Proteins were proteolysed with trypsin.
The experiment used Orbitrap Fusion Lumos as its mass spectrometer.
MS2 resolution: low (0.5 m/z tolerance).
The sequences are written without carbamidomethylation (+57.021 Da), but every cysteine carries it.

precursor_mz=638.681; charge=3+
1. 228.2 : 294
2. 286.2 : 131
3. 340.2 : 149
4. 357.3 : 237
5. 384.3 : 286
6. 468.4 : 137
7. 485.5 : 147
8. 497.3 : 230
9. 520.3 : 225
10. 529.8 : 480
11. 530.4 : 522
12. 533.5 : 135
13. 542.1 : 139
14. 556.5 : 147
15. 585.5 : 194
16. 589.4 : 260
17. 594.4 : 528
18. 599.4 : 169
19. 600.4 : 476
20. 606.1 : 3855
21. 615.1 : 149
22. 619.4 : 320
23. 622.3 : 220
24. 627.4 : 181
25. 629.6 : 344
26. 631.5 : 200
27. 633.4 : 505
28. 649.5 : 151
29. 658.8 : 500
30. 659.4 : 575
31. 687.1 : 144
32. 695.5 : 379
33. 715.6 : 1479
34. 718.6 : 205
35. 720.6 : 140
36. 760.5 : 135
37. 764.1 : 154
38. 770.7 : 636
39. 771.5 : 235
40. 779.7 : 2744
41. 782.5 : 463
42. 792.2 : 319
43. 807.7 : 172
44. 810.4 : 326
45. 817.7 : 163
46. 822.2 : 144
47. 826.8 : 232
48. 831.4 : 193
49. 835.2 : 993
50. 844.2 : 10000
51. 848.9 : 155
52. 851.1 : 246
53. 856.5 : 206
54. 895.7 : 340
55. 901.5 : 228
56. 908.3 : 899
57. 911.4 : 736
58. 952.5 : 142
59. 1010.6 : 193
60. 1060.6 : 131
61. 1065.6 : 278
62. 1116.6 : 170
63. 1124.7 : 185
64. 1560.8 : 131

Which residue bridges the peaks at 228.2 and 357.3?
For a gap of 129.1, the match is glutamate (E), with residue mass 129.0.

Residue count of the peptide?
Its length is 16 residues.

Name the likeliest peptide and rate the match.
1) VKEQLEEARIELETAR, confident

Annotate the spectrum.
* 228.2 = b2
* 357.3 = b3
* 529.8 = y9++
* 589.4 = y5
* 594.4 = y10++
* 606.1 = y15+++
* 658.8 = y11++
* 715.6 = y12++
* 718.6 = y6
* 779.7 = y13++
* 835.2 = b14++ or y14-H2O++
* 844.2 = y14++
* 856.5 = b7
* 908.3 = y15++
* 1065.6 = b9-H2O